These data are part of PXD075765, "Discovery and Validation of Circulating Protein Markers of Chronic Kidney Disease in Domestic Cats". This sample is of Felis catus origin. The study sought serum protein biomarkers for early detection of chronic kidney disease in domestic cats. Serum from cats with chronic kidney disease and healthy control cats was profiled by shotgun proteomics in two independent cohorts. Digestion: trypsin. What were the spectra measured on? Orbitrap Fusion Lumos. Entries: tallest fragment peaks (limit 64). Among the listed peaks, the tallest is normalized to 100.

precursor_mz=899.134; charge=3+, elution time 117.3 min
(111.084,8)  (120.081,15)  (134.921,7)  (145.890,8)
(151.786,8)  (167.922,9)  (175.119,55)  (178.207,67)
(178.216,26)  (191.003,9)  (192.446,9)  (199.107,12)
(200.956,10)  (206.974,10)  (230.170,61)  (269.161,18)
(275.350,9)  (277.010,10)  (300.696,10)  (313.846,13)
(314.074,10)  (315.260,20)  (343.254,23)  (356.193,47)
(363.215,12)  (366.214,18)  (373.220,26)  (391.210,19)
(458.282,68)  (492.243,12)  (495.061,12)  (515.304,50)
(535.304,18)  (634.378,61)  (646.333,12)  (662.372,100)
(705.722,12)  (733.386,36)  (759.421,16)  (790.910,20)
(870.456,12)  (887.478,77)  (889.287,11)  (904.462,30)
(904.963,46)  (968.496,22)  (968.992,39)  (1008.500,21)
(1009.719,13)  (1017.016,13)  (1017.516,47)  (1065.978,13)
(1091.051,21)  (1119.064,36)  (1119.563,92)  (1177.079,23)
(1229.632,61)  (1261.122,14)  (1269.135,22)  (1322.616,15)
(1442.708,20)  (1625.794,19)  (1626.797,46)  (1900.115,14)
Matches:
#1 (tmt)-LDGFPPGRPSPDNLDQIC(cam)LPTR at M+1, very likely, 90%
Formula: C115[13C]4H189N32[15N]O36S | Matched intensity: 70% | Backbone bonds with an ion: 12 of 21 | From protein: Extracellular matrix protein 1 (ECM1, A0ABI7ZTE5) | Position in protein: 152-173 | Species: Felis catus | Residues the ladder does not order: P6-R8, P9-D12, N13-D15, C18-L19, P20-T21
Labelled peaks:
  175.119 y1
  373.220 y3
  646.333 y5
  887.478 y7
  1229.632 y10
  1625.794 y14
  1017.016 y18(2+)
  1119.064 y20(2+)
  343.254 b1
  458.282 b2
  515.304 b3
  662.372 b4
  759.421 b5
  535.304 b8(2+)
  733.386 b12(2+)
  904.462 b15(2+)
  968.496 b16(2+)
  356.193 y3-NH3
  870.456 y7-NH3
  1008.500 y18-NH3(2+)
  315.260 a1
  634.378 a4
  199.107 internal-PT
  120.081 F immonium
  230.170 tag ion
  904.963 b15(2+) 13C
  968.992 b16(2+) 13C
  1017.516 y18(2+) 13C
  1119.563 y20(2+) 13C
  1626.797 y14 13C